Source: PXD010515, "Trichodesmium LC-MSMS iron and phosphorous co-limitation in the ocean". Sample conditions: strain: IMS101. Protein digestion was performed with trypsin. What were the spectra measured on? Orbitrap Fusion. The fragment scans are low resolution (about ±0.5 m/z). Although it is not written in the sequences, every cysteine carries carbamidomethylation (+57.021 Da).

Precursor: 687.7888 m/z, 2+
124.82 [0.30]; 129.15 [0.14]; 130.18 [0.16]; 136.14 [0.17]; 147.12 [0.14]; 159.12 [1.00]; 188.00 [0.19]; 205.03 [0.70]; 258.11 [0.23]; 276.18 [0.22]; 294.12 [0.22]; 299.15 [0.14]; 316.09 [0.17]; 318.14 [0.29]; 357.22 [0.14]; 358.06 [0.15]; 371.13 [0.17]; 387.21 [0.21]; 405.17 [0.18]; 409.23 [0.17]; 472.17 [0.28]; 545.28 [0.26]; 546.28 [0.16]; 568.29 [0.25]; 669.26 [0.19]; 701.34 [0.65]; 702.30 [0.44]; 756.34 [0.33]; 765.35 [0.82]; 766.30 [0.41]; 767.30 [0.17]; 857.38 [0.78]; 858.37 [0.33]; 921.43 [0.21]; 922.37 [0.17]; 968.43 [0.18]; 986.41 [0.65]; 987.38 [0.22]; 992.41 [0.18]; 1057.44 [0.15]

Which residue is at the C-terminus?
K (lysine).

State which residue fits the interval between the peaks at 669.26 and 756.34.
The gap comes to 87.08. The residue that fits is serine (S), residue mass 87.03.

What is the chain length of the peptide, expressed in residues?
11 residues in total.

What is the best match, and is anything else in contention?
DSWETSTYEEK [very high]

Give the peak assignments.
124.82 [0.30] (none); 129.15 [0.14] (y1-H2O); 130.18 [0.16] (none); 136.14 [0.17] (imm(Y)); 147.12 [0.14] (y1); 159.12 [1.00] (imm(W)); 188.00 [0.19] (none); 205.03 [0.70] (none); 258.11 [0.23] (y2-H2O); 276.18 [0.22] (y2); 294.12 [0.22] (none); 299.15 [0.14] (none); 316.09 [0.17] (none); 318.14 [0.29] (none); 357.22 [0.14] (none); 358.06 [0.15] (none); 371.13 [0.17] (b3-H2O); 387.21 [0.21] (y3-H2O); 405.17 [0.18] (y3); 409.23 [0.17] (none); 472.17 [0.28] (none); 545.28 [0.26] (none); 546.28 [0.16] (none); 568.29 [0.25] (y4); 669.26 [0.19] (y5); 701.34 [0.65] (none); 702.30 [0.44] (none); 756.34 [0.33] (y6); 765.35 [0.82] (none); 766.30 [0.41] (none); 767.30 [0.17] (none); 857.38 [0.78] (y7); 858.37 [0.33] (y7 iso1); 921.43 [0.21] (none); 922.37 [0.17] (none); 968.43 [0.18] (y8-H2O); 986.41 [0.65] (y8); 987.38 [0.22] (y8 iso1); 992.41 [0.18] (none); 1057.44 [0.15] (none)

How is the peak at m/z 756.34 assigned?
m/z 756.34 is identified as y6, representing the last 6 residues (STYEEK), charge 1+.

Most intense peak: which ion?
The signal at m/z 159.12 corresponds to imm(W), namely the immonium ion of tryptophan.

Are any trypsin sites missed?
None were missed.